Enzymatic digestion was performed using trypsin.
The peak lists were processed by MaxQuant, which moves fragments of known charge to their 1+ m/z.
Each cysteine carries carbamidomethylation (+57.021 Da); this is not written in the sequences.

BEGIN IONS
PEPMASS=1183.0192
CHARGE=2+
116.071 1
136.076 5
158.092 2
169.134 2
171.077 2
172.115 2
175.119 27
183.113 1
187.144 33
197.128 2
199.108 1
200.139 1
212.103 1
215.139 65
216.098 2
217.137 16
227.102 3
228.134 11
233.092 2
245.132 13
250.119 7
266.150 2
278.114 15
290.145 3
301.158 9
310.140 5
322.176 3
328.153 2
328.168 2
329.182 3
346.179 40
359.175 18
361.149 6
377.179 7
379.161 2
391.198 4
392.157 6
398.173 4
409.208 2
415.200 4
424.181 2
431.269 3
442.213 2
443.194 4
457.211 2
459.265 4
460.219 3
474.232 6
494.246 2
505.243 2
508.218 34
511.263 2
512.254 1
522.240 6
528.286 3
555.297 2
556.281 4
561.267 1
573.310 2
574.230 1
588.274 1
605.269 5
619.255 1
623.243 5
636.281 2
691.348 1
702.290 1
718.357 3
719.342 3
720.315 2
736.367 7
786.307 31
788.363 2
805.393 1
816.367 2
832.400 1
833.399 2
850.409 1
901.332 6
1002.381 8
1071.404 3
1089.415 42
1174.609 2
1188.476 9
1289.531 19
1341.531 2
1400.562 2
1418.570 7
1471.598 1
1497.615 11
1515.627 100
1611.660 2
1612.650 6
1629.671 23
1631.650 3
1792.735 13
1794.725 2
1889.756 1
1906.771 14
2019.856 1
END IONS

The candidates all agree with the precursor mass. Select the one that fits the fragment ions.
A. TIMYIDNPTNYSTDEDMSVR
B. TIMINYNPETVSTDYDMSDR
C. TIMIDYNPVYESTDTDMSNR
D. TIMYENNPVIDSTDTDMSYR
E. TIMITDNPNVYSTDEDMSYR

Answer: B (TIMINYNPETVSTDYDMSDR). For the b and y ions, the match counts are 4 for A, 23 for B, 6 for C, 4 for D and 6 for E.

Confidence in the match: 0.99
Annotation: {"imm(Y)": 136.076, "y1-NH3": 158.092, "y1": 175.119, "a2": 187.144, "b2-H2O": 197.128, "int. PE-CO": 199.108, "int. IN-CO": 200.139, "int. NP": 212.103, "b2": 215.139, "int. IM-CO": 217.137, "int. PE": 227.102, "int. IN": 228.134, "int. IM": 245.132, "int. NY-CO": 250.119, "int. NY": 278.114, "y2": 290.145, "int. PET-H2O": 310.140, "int. PET": 328.153, "b3-H2O": 328.168, "b3": 346.179, "int. MIN": 359.175, "y3": 377.179, "int. INY": 391.198, "int. NYN": 392.157, "a4": 431.269, "b4": 459.265, "int. INYN": 505.243, "y4": 508.218, "int. MINY": 522.240, "b5-H2O": 555.297, "b5-NH3": 556.281, "b5": 573.310, "y5": 623.243, "b6-H2O": 718.357, "b6-NH3": 719.342, "b6": 736.367, "y6": 786.307, "b7-H2O": 832.400, "b7": 850.409, "y7": 901.332, "y8": 1002.381, "y9-H2O": 1071.404, "y9": 1089.415, "y10": 1188.476, "y11": 1289.531, "y12-H2O": 1400.562, "y12": 1418.570, "y13-H2O": 1497.615, "y13": 1515.627, "y14-H2O": 1611.660, "y14-NH3": 1612.650, "y14": 1629.671, "y15": 1792.735, "y16-NH3": 1889.756, "y16": 1906.771, "y17": 2019.856}